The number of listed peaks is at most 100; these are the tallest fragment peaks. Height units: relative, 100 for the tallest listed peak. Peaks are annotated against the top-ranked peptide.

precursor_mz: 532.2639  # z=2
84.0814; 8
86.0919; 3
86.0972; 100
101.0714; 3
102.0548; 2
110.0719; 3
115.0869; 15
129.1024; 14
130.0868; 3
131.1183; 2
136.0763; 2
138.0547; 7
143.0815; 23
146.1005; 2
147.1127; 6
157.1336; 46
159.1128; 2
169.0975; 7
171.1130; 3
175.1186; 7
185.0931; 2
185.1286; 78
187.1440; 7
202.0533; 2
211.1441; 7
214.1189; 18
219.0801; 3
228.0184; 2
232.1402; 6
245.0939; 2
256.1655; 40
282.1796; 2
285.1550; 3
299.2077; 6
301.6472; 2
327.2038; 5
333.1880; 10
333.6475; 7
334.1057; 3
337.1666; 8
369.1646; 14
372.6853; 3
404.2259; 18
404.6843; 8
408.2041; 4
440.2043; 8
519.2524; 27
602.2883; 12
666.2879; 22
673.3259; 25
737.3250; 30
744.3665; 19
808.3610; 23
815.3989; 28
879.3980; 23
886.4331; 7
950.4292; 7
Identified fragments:
mz,ion
86.0972,immonium L/I
115.0869,int AA-CO
143.0815,int AA
157.1336,a2
175.1186,y1
185.1286,b2
214.1189,int AAA
219.0801,int AM[Oxidation]
232.1402,y2
256.1655,b3
285.1550,int AAAA
299.2077,a4
301.6472,y6-CH4SO^2
327.2038,b4
333.1880,y3
333.6475,y6^2
334.1057,int AM[Oxidation]D
337.1666,y7-CH4SO^2
369.1646,y7^2
372.6853,y8-CH4SO^2
404.2259,y4
404.6843,y8^2
408.2041,y9-CH4SO^2
440.2043,y9^2
519.2524,y5
602.2883,y6-CH4SO
666.2879,y6
673.3259,y7-CH4SO
737.3250,y7
744.3665,y8-CH4SO
808.3610,y8
815.3989,y9-CH4SO
879.3980,y9
886.4331,y10-CH4SO
950.4292,y10
Interpretation: LAAAAM[Oxidation]DATGR (prob. 0.99)
Molecular formula: C42H74N14O16S; Calculated mass: 1062.5128 Da; Share of listed intensity explained: 88%; Species: Myxococcus xanthus; Order not shown by the fragments: none

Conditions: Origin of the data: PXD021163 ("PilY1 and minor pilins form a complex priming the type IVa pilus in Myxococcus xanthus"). The origin of the sample is Myxococcus xanthus DK 1622. Sample conditions: strain: DK1622 derivative. Peptides were generated by digestion with trypsin. Acquisition instrument: Q Exactive.